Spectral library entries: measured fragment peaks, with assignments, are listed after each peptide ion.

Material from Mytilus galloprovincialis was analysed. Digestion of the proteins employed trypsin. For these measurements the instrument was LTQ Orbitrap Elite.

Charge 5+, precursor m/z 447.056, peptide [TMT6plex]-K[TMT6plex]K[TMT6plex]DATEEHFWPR
- 102.054[96] [imm E]
- 110.071[1000] [imm H]
- 111.068[14]
- 112.087[18] [imm R-NH3]
- 116.070[11]
- 120.081[404] [imm F]
- 132.080[12]
- 140.082[25]
- 158.093[17] [y1-NH3]
- 159.092[137] [imm W]
- 170.060[15]
- 175.086[60]
- 175.118[191] [y1]
- 212.139[19]
- 219.149[29]
- 221.103[11]
- 230.170[101] [whole tag]
- 247.143[11]
- 248.181[32]
- 249.098[17] [EH-H2O internal]
- 251.247[296]
- 253.254[20]
- 255.145[168] [y2-NH3]
- 257.140[16] [HF-CO internal]
- 257.255[278]
- 259.262[28]
- 261.268[276]
- 267.109[22] [EH internal]
- 271.144[17]
- 272.171[401] [y2]
- 285.134[17] [HF internal]
- 306.160[50]
- 317.202[14]
- 334.154[20] [y7+++]
- 361.027[20]
- 376.275[112]
- 422.230[14]
- 424.197[20]
- 430.286[22]
- 433.296[130]
- 438.946[11]
- 440.240[13] [y3-H2O]
- 441.222[31] [y3-NH3]
- 456.906[11]
- 458.250[338] [y3]
- 473.294[11] [K[TMT6plex]D internal]
- 475.344[27]
- 497.300[14] [b7+++]
- 517.318[15]
- 530.361[17] [b3++]
- 559.328[48]
- 570.566[10]
- 576.390[15]
- 584.126[10]
- 605.318[516] [y4]
- 615.307[13]
- 647.429[37]
- 653.375[16]
- 666.927[19]
- 672.414[20] [b6-NH3++]
- 742.378[95] [y5]
- 745.450[10] [b7++]
- 745.939[11]
- 795.240[11]
- 806.384[16]
- 871.417[21] [y6]
- 954.952[11]
- 1001.458[16]
- 1182.023[13]
- 1206.721[12]
- 1224.364[12]
- 1252.397[16]
- 1333.757[17]
- 1360.841[45] [b6]
- 1374.632[13]
- 1461.885[41]
- 1505.797[15]
- 1602.270[14]
- 1654.848[15]
- 1737.888[16]
- 1750.264[18]
- 1791.697[21]
- 1850.603[14]
- 1888.480[16]
Estimated probability: 99%

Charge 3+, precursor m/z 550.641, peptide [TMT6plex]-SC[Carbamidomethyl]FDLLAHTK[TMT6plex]
- 100.487[16]
- 107.482[15]
- 107.944[15]
- 110.071[354] [imm H]
- 116.016[19]
- 116.070[24]
- 116.159[17]
- 119.431[19]
- 120.081[86] [imm F]
- 136.116[16]
- 136.590[16]
- 138.552[17]
- 143.211[18]
- 149.042[17]
- 158.092[21]
- 163.490[16]
- 164.070[17]
- 165.911[18]
- 175.119[90]
- 177.378[18]
- 179.381[19]
- 181.624[18]
- 183.711[19]
- 201.123[19]
- 206.138[19]
- 209.103[55] [AH internal]
- 212.879[17]
- 230.170[207] [whole tag]
- 239.204[19]
- 246.161[19]
- 251.247[507]
- 253.241[399]
- 257.254[495]
- 261.268[626]
- 261.324[21]
- 265.634[20]
- 269.182[18]
- 286.803[19]
- 291.908[19]
- 300.966[18]
- 304.299[22]
- 317.201[31] [b1]
- 323.533[22]
- 361.750[22]
- 371.274[22]
- 376.274[191] [y1]
- 379.284[20]
- 401.286[54]
- 424.258[21]
- 440.246[21]
- 449.238[23] [a2]
- 451.549[21]
- 452.792[23]
- 460.262[20]
- 470.594[23]
- 477.230[80] [b2]
- 477.323[415] [y2]
- 487.308[25]
- 489.359[24]
- 525.491[22]
- 537.321[24]
- 596.303[25] [a3]
- 596.367[27] [y3-H2O]
- 602.748[26]
- 614.382[127] [y3]
- 621.643[26]
- 624.298[67] [b3]
- 640.238[32]
- 661.335[57]
- 685.418[151] [y4]
- 739.327[1000] [b4]
- 824.411[53] [a5]
- 852.411[462] [b5]
- 894.085[29]
- 934.584[27]
- 965.490[156] [b6]
- 1008.542[30]
- 1036.525[80] [b7]
- 1056.977[34]
- 1070.779[39]
- 1088.319[41]
- 1137.727[38]
- 1180.132[41]
- 1230.863[50]
- 1332.719[39]
- 1334.728[63]
- 1339.754[42]
- 1396.002[38]
- 1545.379[35]
Estimated probability: 99%

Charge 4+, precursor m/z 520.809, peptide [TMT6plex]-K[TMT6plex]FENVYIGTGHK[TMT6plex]
- 104.018[49]
- 105.142[57]
- 109.242[66]
- 110.071[777] [imm H]
- 113.177[50]
- 120.081[82] [imm F]
- 121.288[51]
- 134.461[50]
- 136.076[746] [imm Y]
- 136.989[50]
- 139.920[51]
- 150.066[68]
- 155.978[55]
- 156.077[57]
- 158.826[57]
- 166.384[69]
- 167.093[117]
- 168.073[51]
- 170.190[57]
- 179.714[63]
- 182.952[59]
- 195.640[50]
- 195.782[64]
- 206.854[55]
- 210.214[54]
- 230.170[497] [whole tag]
- 231.203[61]
- 251.247[1000]
- 253.241[787]
- 257.255[852]
- 261.268[891]
- 272.446[76]
- 273.067[62]
- 300.382[67]
- 333.473[64]
- 342.371[87]
- 358.867[66]
- 361.123[64]
- 376.275[757] [y1]
- 411.850[66]
- 416.249[67]
- 431.452[67]
- 437.203[63]
- 449.070[72]
- 450.088[73]
- 489.362[94]
- 491.927[78]
- 513.335[225] [y2]
- 570.355[317] [y3]
- 579.307[72]
- 579.373[68]
- 587.579[115]
- 593.762[99]
- 607.903[83]
- 615.671[78]
- 671.403[181] [y4]
- 672.984[77]
- 711.939[74]
- 728.425[570] [y5]
- 730.432[65]
- 735.682[109]
- 880.322[96]
- 882.531[140]
- 886.496[137]
- 887.486[123]
- 891.549[83]
- 910.434[90]
- 977.581[199] [b4]
- 1010.381[100]
- 1032.266[98]
- 1076.651[184] [b5]
- 1095.863[95]
- 1178.057[99]
- 1209.574[104]
- 1270.655[109]
- 1549.264[116]
- 1554.279[120]
- 1622.322[125]
Estimated probability: 99%

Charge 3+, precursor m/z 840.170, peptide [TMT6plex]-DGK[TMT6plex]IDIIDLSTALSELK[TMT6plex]
- 102.510[80]
- 107.660[81]
- 112.753[86]
- 121.564[82]
- 133.159[84]
- 146.921[84]
- 147.661[84]
- 149.425[96]
- 150.077[80]
- 161.419[98]
- 177.856[86]
- 181.288[91]
- 187.334[83]
- 197.683[92]
- 201.655[81]
- 201.799[104]
- 202.324[93]
- 203.112[109]
- 221.079[104]
- 221.452[118]
- 229.611[100]
- 230.171[294] [whole tag]
- 242.916[124]
- 242.964[103]
- 251.248[1000]
- 253.242[822]
- 257.255[644]
- 261.269[986]
- 278.005[124]
- 292.693[97]
- 294.856[105]
- 304.578[103]
- 322.989[111]
- 345.198[110] [b1]
- 357.111[118]
- 374.981[101]
- 376.274[197] [y1]
- 380.921[102]
- 429.130[114]
- 489.359[146] [y2]
- 491.195[103]
- 508.151[146]
- 516.339[125]
- 525.132[100]
- 542.147[129]
- 576.182[115]
- 580.461[109]
- 618.404[142] [y3]
- 705.433[637] [y4]
- 818.517[373] [y5]
- 823.258[139]
- 830.458[165]
- 885.521[124]
- 886.660[132]
- 932.801[153]
- 970.804[160]
- 1077.634[276] [y8]
- 1165.853[144]
- 1233.576[161]
- 1305.723[152]
- 1328.783[169] [b8]
- 1367.574[160]
- 1373.580[169]
- 1382.697[215]
- 1482.486[188]
- 1586.551[193]
- 1597.868[199]
- 1606.887[166]
- 1810.546[197]
- 1870.023[203]
- 1979.942[189]
Estimated probability: 99%

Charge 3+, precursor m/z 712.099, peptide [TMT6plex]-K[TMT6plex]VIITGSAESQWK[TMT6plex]
- 101.071[31] [imm Q]
- 102.055[31] [imm E]
- 105.066[19]
- 110.071[158]
- 120.081[33]
- 132.141[44]
- 136.076[58]
- 159.092[77] [imm W]
- 173.092[18]
- 173.149[37]
- 175.119[36]
- 176.159[24]
- 186.153[28]
- 188.160[30]
- 198.088[16] [GSA-H2O internal]
- 199.181[16]
- 201.087[34]
- 216.098[42] [GSA internal]
- 230.170[542] [whole tag]
- 248.180[73]
- 251.248[1000]
- 257.255[787]
- 261.268[917]
- 273.212[20]
- 301.243[20]
- 315.259[32]
- 330.269[47]
- 331.252[19]
- 349.304[26]
- 365.239[26]
- 376.275[387] [y1]
- 386.297[42]
- 429.087[28]
- 429.301[35]
- 442.834[24]
- 457.295[27]
- 487.304[25]
- 529.369[51]
- 535.870[62] [b6++]
- 562.354[381] [y2]
- 579.385[17] [b7++]
- 587.428[136] [b1]
- 627.363[39]
- 629.395[17]
- 641.452[22]
- 642.455[46]
- 644.461[33]
- 673.385[75] [y3-NH3]
- 685.189[17]
- 685.499[45]
- 686.496[176] [b2]
- 690.412[118] [y3]
- 695.370[17]
- 700.162[18]
- 707.008[18]
- 739.032[18]
- 757.541[20]
- 771.581[57] [a3]
- 777.444[279] [y4]
- 778.900[21]
- 799.580[275] [b3]
- 815.907[17]
- 822.947[19]
- 827.937[19]
- 857.586[20]
- 888.468[21] [y5-H2O]
- 889.461[27] [y5-NH3]
- 891.813[17]
- 901.378[18]
- 906.490[120] [y5]
- 912.660[95] [b4]
- 915.875[22]
- 977.515[47] [y6]
- 989.579[21]
- 1013.706[25] [b5]
- 1060.935[16]
- 1063.741[24]
- 1064.544[92] [y7]
- 1079.592[22]
- 1121.575[104] [y8]
- 1129.749[47]
- 1134.529[23]
- 1157.751[91] [b7]
- 1195.783[20]
- 1199.687[23]
- 1205.594[20] [y9-NH3]
- 1210.563[21]
- 1222.620[139] [y9]
- 1224.622[22]
- 1229.789[20]
- 1267.723[122]
- 1268.018[22]
- 1335.695[48] [y10]
- 1345.553[22]
- 1357.823[59] [b9]
- 1448.774[36] [y11]
- 1527.805[31]
- 1546.217[22]
- 1712.445[24]
- 1930.383[26]
Estimated probability: 99%